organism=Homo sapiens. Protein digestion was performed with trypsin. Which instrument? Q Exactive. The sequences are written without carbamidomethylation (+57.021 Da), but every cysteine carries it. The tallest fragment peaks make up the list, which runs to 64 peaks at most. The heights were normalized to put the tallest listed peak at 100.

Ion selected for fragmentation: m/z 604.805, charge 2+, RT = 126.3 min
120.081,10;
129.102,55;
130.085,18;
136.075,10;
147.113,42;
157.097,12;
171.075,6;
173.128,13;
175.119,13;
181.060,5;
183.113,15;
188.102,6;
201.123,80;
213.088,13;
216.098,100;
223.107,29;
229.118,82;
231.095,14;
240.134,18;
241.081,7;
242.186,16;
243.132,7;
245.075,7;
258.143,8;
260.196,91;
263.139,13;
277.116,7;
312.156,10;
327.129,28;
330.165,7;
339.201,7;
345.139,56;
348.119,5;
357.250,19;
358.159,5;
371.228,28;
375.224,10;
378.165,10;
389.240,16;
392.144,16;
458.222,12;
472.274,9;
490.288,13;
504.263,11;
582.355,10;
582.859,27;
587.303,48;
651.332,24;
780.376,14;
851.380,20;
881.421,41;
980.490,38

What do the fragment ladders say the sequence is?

The precursor appears at m/z 604.805 with charge 2+; its neutral mass is 1207.595 Da.

y series, read from the C-terminus, starting from water plus a proton (19.018):
y1 147.113: +128.095 = K
y2 260.196: +113.083 = L/I
y3 375.224: +115.028 = D
y4 504.263: +129.039 = E
y5 651.332: +147.069 = F
y6 780.376: +129.044 = E
y7 881.421: +101.045 = T
y8 980.490: +99.069 = V
Last y ion to MH+: 228.11 = possibly D + L/I, or E + V, or M + P

Result: <228.11>VTEFEDLK, incomplete where a mass is shown. Leu and Ile weigh the same, so both are written L.

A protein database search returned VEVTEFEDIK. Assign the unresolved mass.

VE accounts for the 228.11 gap (calc. 228.111).
The peptide's calculated mass is 1207.597 Da.

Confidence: near certain
Annotation: 147.113 = y1, 260.196 = y2, 375.224 = y3, 504.263 = y4, 651.332 = y5, 780.376 = y6, 881.421 = y7, 980.490 = y8, 229.118 = b2, 129.102 = y1-H2O, 130.085 = y1-NH3, 242.186 = y2-H2O, 201.123 = a2, 312.156 = internal-EVT-H2O, 330.165 = internal-EVT, 358.159 = internal-EDI, 378.165 = internal-TEF, 392.144 = internal-FED, 120.081 = imm. F